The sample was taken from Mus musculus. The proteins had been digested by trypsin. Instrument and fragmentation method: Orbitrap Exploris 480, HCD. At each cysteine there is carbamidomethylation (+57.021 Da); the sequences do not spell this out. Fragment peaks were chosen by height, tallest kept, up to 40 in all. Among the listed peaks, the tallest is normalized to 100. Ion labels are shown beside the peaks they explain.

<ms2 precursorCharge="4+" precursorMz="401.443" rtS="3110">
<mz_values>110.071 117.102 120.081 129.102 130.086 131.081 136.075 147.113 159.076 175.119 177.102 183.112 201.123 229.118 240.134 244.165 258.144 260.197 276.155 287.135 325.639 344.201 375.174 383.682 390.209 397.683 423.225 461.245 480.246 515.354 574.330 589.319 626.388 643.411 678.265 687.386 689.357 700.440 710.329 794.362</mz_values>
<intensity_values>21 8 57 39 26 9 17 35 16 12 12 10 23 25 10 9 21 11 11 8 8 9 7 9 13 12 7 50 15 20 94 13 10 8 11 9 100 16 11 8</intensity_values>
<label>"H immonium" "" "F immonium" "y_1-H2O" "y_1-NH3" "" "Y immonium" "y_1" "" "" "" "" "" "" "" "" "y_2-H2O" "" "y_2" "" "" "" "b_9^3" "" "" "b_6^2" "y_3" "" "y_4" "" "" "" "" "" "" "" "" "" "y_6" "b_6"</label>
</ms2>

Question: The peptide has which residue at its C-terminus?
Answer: Lysine, symbol K.

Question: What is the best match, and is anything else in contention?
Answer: VQYHEHVTEGFEK - firm, 99%